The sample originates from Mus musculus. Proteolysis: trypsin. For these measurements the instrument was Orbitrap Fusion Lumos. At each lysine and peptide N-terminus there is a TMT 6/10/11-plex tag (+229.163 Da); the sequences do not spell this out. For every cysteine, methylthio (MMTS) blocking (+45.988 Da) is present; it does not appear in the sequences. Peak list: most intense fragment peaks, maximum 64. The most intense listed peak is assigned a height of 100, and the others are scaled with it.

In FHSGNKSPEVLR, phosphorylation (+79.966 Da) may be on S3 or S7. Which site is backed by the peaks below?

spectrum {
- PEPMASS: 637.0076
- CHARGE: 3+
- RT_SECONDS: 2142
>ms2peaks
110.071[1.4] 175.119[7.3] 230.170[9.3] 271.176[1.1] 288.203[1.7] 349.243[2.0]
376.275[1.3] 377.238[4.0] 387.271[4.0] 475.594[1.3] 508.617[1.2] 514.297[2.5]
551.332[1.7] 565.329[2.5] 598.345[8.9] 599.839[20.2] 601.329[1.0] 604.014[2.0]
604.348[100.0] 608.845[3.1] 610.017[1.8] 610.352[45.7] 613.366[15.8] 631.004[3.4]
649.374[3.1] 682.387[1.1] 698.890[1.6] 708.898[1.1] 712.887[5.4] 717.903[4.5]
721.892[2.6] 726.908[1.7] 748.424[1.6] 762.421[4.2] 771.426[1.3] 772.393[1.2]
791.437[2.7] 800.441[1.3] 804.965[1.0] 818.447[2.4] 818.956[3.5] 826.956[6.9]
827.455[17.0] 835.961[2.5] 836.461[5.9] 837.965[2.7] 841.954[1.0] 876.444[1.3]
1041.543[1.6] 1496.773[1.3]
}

Ion evidence (b6²⁺ at 565.329, b3 at 601.329 and b5 at 772.393) fits S7, not S3. Position of the modification: S7. Written out: FHSGNKS(ph)PEVLR.

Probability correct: 0.99
Assigned peaks: 175.12: y1, 288.20: y2, 387.27: y3, 613.37: y5, 377.24: b1, 514.30: b2, 601.33: b3, 772.39: b5, 565.33: b6²⁺, 271.18: y2-NH3, 682.39: y6-H3PO4, 649.37: y10-H3PO4²⁺, 717.90: y11-H3PO4²⁺, 599.84: b7-H3PO4²⁺, 712.89: b9-H3PO4²⁺, 762.42: b10-H3PO4²⁺, 818.96: b11-H3PO4²⁺, 349.24: a1, 604.35: precursor-H3PO4³⁺, 631.00: precursor-H2O³⁺, 110.07: imm H, 230.17: whole tag